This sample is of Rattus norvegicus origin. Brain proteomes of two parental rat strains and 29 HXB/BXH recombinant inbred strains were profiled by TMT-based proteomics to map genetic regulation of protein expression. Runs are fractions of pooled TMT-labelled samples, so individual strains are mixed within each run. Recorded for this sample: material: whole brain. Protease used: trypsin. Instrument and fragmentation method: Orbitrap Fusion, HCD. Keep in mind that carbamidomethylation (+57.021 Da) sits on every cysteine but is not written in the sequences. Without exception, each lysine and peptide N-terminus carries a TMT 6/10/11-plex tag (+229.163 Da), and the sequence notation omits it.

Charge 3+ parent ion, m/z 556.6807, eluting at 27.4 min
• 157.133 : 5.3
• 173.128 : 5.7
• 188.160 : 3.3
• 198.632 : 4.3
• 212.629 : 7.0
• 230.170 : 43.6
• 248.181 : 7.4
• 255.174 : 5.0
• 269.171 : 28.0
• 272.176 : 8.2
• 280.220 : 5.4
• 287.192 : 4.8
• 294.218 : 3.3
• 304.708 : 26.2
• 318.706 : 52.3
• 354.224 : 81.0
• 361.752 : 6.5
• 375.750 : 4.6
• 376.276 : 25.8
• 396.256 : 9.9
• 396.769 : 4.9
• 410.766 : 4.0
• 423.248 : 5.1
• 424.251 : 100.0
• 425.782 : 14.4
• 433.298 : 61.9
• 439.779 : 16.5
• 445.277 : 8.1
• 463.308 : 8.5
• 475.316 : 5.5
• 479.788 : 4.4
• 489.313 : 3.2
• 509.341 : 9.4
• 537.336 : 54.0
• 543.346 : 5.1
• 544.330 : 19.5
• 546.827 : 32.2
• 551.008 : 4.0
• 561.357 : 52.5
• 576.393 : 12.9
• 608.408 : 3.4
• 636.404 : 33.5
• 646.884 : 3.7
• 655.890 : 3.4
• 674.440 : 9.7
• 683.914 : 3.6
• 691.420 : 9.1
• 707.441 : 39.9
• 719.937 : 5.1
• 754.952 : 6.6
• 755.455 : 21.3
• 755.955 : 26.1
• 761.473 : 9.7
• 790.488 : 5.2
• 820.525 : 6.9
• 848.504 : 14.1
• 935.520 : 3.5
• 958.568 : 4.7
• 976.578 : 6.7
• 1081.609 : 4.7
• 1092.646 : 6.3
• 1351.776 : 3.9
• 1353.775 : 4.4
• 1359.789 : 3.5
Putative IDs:
* GHIVAISSIQGK 99%
PTMs: only the fixed ones | Precursor error: +4.0 ppm | Share of listed intensity explained: 71% | Backbone bonds with an ion: 11 of 11 | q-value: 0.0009 | Species: Rattus norvegicus | Precursor neutral mass: 1667.020 Da | Order not shown by the fragments: none
Peak annotations:
  212.629 b2++
  230.170 intact tag
  269.171 b3++
  287.192 b1
  318.706 b4++
  354.224 b5++
  376.276 y1
  396.256 a2
  410.766 b6++
  424.251 b2
  433.298 y2
  445.277 b7-H2O++
  509.341 a3
  537.336 b3
  543.346 y3-H2O
  544.330 y3-NH3
  551.008 p-NH3+++
  561.357 y3
  608.408 a4
  636.404 b4
  646.884 b11++
  674.440 y4
  691.420 y11++
  707.441 b5
  761.473 y5
  820.525 b6
  848.504 y6
  976.578 b8-H2O